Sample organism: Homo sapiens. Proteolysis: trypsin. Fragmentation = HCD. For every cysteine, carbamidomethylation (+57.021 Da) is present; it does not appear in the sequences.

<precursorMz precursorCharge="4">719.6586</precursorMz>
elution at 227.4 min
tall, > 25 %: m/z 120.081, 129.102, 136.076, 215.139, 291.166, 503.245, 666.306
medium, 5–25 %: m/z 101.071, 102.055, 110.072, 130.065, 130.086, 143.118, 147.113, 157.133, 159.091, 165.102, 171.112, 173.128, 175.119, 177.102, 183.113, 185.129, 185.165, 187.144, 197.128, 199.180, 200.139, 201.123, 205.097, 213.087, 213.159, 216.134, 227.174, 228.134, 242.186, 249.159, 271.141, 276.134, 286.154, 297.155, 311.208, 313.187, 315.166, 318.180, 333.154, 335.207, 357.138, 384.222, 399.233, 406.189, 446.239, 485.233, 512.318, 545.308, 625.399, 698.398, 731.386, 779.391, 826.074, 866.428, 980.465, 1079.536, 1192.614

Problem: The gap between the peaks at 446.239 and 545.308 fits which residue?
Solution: That is a gap of 99.069, so it matches valine (V) (residue mass 99.068).

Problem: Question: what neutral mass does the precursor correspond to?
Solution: The neutral mass is 2874.605 Da, from (m/z − 1.00728) × 4.

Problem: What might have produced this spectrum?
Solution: {"LGFQVWLKNGVILSKLVNSLYPDGSK": "99%"}

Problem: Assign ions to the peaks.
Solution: 147.113 y1 +K | 291.166 y3 +GS | 406.189 y4 +D | 503.245 y5 +P | 666.306 y6 +Y | 779.391 y7 +L | 866.428 y8 +S | 980.465 y9 +N | 1079.536 y10 +V | 1192.614 y11 +L | 171.112 b2 +LG | 318.180 b3 +F | 446.239 b4 +Q | 545.308 b5 +V | 731.386 b6 +W | 129.102 y1-H2O | 130.086 y1-NH3 | 216.134 y2-H2O | 485.233 y5-H2O | 143.118 a2 | 173.128 LS-CO internal | 177.102 GF-CO internal | 183.113 LS-H2O internal | 185.165 VI-CO internal | 199.180 IL-CO internal | 200.139 QV-CO internal | 201.123 LS internal | 205.097 GF internal | 213.087 PD internal | 213.159 VI internal | 227.174 IL internal | 228.134 QV internal | 242.186 LK internal | 271.141 NGV internal | 276.134 FQ internal | 286.154 VW internal | 297.155 NSL-H2O internal | 315.166 NSL internal | 333.154 GFQ internal | 357.138 PDGS internal | 384.222 NGVI internal | 399.233 KNGV internal | 101.071 imm(Q) | 120.081 imm(F) | 136.076 imm(Y) | 159.091 imm(W)

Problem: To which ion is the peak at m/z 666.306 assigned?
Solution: Peak m/z 666.306 -> y6: the last 6 residues (YPDGSK), charge 1+.

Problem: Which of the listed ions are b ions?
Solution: b2, b3, b4, b5 and b6.

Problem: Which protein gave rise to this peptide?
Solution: Transgelin (TAGLN, Q01995), residues 50 to 75.